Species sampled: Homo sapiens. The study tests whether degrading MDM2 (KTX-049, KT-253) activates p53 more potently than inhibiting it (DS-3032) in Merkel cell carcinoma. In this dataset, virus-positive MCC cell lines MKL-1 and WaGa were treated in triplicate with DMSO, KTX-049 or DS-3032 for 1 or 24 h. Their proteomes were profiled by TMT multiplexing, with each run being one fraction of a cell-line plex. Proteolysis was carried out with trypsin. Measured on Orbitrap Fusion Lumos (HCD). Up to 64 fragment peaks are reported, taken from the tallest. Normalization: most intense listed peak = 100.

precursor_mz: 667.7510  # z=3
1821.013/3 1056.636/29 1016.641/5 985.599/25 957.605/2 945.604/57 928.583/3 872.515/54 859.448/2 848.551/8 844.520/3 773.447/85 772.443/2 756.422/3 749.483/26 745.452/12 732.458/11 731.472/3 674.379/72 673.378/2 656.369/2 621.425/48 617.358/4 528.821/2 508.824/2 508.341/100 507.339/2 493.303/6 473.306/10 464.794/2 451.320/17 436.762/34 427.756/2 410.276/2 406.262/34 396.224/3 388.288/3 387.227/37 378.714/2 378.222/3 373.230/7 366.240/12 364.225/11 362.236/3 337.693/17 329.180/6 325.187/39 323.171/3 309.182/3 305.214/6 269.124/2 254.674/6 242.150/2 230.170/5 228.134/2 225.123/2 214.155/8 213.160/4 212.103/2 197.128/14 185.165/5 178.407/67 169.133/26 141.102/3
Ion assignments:
451.320 y_1
508.341 y_2
254.674 y_2^2+
621.425 y_3
749.483 y_4
848.551 y_5
945.604 y_6
473.306 y_6^2+
1016.641 y_7
508.824 y_7^2+
406.262 b_1
617.358 b_3
674.379 b_4
773.447 b_5
872.515 b_6
985.599 b_7
1056.636 b_8
731.472 y_4-18
732.458 y_4-17
928.583 y_6-17
464.794 y_6-17^2+
656.369 b_4-18
756.422 b_5-17
745.452 a_5
844.520 a_6
957.605 a_7
169.133 int PV-28
185.165 int VL-28
197.128 int PV
212.103 int PN
213.160 int VL
214.155 int QL-28
228.134 int VQ
242.150 int QL
269.124 int PNG
325.187 int PVQ
396.224 int APVQ
305.214 cleaved tag
Best candidate: [TMTpro]-TPNGVVLAPVQLGK[TMTpro] [99%]
Chemical formula: C79[13C]14H159N19[15N]4O24
Precursor error: +1.6 ppm
Intensity explained: 75%
Source protein: Cytoplasmic dynein 1 heavy chain 1 (DYNC1H1, Q14204)
Protein's organism: Homo sapiens
Measured neutral mass: 2000.231 Da